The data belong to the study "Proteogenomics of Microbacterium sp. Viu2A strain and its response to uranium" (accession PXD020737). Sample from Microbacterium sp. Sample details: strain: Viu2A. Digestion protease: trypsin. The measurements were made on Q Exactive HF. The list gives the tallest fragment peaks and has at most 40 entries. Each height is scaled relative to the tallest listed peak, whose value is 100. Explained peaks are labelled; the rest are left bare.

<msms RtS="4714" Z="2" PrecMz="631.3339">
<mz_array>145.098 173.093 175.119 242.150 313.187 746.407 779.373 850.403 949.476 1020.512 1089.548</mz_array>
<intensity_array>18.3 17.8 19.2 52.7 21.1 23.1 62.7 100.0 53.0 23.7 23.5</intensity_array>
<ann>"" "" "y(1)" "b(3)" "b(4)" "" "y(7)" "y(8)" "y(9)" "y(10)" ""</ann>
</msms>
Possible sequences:
1. AGLAVAAEAFADR	0.90
Mods: none | Bonds covered: 5 of 12 | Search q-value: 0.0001 | Precursor neutral mass: 1260.653 Da